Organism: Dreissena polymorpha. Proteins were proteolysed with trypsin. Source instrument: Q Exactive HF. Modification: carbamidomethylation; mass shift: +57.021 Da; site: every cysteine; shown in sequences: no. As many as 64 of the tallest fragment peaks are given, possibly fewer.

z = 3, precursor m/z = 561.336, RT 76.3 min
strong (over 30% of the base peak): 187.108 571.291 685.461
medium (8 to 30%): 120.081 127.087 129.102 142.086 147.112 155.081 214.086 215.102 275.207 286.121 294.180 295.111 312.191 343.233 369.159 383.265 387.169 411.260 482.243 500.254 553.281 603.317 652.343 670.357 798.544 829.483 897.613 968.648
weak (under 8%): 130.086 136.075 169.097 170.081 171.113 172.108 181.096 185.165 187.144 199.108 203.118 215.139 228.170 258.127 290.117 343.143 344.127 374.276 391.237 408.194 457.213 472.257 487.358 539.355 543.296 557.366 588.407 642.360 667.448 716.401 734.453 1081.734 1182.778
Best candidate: DVPGMTIAVIPTLVKK [0.99]
Modified residues: none | Molecular formula: C77H136N18O21S | Matched intensity: 69% | Cleavages seen: 12 of 15 | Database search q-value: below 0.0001 | Observed mass: 1680.986 Da | Order not shown by the fragments: D1-V2, P3-M5
Peak identities: 127.09 is int. PG-28, 129.10 is y1-18, 130.09 is y1-17, 147.11 is y1, 155.08 is int. PG, 171.11 is int. AV, 181.10 is int. PT-18, 187.11 is a2, 187.14 is int. TI-28, 199.11 is int. PT, 215.10 is b2, 215.14 is int. TI, 228.17 is int. VK, 275.21 is y2, 286.12 is int. PGM, 290.12 is int. GMT, 294.18 is int. IPT-18, 312.19 is int. IPT, 343.23 is y6^2, 374.28 is y3, 387.17 is int. PGMT, 411.26 is int. VIPT, 487.36 is y4, 500.25 is int. PGMTI, 539.36 is int. PTLVK, 571.29 is int. PGMTIA, 588.41 is y5, 667.45 is y6-18, 685.46 is y6, 734.45 is y14^2, 798.54 is y7, 897.61 is y8, 968.65 is y9, 1081.73 is y10, 1182.78 is y11